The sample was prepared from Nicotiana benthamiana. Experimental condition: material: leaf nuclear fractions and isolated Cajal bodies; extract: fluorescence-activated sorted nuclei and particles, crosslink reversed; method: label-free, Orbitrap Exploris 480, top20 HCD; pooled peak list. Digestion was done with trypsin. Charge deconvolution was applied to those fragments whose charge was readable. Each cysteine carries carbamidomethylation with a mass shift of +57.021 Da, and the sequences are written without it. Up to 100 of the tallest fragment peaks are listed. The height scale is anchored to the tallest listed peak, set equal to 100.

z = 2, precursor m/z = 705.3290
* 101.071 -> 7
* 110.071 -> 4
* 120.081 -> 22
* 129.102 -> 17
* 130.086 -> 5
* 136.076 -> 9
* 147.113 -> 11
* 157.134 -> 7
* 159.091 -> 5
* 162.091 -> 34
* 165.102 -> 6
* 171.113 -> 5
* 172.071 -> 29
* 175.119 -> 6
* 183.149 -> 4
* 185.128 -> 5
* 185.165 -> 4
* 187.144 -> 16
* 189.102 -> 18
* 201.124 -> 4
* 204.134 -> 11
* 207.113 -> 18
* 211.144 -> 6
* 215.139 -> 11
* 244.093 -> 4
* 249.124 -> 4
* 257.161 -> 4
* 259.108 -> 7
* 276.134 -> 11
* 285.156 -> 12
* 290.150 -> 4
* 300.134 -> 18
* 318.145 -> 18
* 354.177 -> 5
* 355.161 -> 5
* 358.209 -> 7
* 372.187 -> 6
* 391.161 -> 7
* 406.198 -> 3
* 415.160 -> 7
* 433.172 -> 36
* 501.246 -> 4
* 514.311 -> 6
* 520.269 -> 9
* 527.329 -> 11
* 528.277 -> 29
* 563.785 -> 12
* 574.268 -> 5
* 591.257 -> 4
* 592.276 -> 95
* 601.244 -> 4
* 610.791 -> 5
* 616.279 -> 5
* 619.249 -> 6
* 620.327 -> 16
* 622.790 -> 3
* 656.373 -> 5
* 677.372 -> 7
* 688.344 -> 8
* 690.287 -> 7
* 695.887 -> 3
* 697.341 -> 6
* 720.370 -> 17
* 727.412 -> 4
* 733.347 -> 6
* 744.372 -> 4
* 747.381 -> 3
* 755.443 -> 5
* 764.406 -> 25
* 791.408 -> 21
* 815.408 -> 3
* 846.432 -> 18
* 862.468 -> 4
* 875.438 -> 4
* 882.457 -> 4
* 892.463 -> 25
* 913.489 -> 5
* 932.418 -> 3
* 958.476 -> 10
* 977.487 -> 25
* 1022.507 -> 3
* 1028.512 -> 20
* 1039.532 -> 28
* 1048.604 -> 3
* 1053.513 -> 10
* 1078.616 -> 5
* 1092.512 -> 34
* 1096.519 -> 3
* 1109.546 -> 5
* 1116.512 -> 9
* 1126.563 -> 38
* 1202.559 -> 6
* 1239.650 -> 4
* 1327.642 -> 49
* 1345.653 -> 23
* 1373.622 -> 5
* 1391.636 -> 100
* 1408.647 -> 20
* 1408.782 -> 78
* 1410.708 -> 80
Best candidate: [Acetyl]-FQDWAKPGSM[Oxidation]GK (prob. 0.70); alternatively [Acetyl]-FQDWAKP[Oxidation]GSMGK (prob. 0.20)
Observed mass: 1408.643 Da
Fragment assignments, assuming the first: y6+ at 592.276 | b3+ at 433.172 | a1+ at 162.091 | y10+ at 1092.512 | y6-CH4SO+ at 528.277 | y9+ at 977.487 | imm. F at 120.081 | y8+ at 791.408 | y10-CH4SO+ at 1028.512 | b2-H2O+ at 300.134 | b2+ at 318.145 | y1-H2O+ at 129.102 | y7+ at 720.370 | y2+ at 204.134 | y1+ at 147.113 | b5+ at 690.287 | b3-H2O+ at 415.160 | imm. Q at 101.071 | y11-H2O+ at 1202.559 | b4+ at 619.249 | y9-CH4SO+ at 913.489 | y1-NH3+ at 130.086 | y6-H2O+ at 574.268 | imm. W at 159.091 | y11++ at 610.791 | y7-CH4SO+ at 656.373 | y8-CH4SO+ at 727.412 | a2+ at 290.150 | internal DWAK at 501.246 | a4+ at 591.257 | b4-H2O+ at 601.244